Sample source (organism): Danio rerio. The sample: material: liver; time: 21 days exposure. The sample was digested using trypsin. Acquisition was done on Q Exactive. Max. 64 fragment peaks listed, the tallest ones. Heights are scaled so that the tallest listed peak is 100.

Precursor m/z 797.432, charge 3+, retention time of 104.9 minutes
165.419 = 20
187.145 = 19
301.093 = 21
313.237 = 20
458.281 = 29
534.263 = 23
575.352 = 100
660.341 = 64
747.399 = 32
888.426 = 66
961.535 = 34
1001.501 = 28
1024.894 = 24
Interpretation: [TMT6plex]-EVSDNNLTLTLTLGDIVSTR (0.90)
PTMs: a TMT 6/10/11-plex tag on the N-terminus | Elemental formula: C99[13C]4H177N26[15N]O37 | Share of listed intensity explained: 73% | Bonds covered: 7 of 19 | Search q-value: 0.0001 | Protein: Fatty acid-binding protein 3, muscle and heart (fabp3, Q8UVG7) | Measured neutral mass: 2389.274 Da | Residues the ladder does not order: E1-V2, S3-D4, T8-L11, T12-L13, G14-D15, I16-R20
Assignments:
mz,ion
458.281,b2
575.352,y5
660.341,b4
747.399,y7
888.426,b6
961.535,y9
1001.501,b7